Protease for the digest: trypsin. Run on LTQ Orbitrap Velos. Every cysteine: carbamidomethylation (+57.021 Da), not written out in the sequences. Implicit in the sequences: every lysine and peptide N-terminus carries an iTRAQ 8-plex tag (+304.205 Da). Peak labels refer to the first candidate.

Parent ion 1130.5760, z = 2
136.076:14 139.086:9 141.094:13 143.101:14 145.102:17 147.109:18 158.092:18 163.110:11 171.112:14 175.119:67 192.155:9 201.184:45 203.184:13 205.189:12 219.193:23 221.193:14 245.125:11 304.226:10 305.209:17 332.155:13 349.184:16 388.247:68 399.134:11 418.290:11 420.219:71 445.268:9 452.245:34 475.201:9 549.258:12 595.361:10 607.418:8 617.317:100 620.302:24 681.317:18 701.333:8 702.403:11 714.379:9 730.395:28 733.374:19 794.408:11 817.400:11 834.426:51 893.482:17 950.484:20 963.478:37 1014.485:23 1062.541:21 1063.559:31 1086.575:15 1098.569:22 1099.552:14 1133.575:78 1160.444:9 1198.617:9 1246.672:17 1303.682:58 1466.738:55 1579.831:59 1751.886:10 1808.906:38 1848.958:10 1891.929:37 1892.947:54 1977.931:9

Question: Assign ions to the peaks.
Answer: 175.119 (y1), 349.184 (y3), 420.219 (y4), 549.258 (y5), 620.302 (y6), 733.374 (y7), 834.426 (y8), 963.478 (y9), 1062.541 (y10), 1133.575 (y11), 1246.672 (y12), 1303.682 (y13), 1466.738 (y14), 1579.831 (y15), 1751.886 (y17), 1808.906 (y18), 452.245 (b1), 681.317 (b4), 794.408 (b5), 1014.485 (b7), 1198.617 (b9), 158.092 (y1-17), 245.125 (y2-17), 332.155 (y3-17), 817.400 (y8-17), 445.268 (b2-64), 617.317 (b4-64), 950.484 (b7-64), 1098.569 (precursor-64^2+), 171.112 (GI internal), 136.076 (immonium Y)

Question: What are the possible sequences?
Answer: M[Oxidation]GGDLYGIAVETLAEASSR (near certain)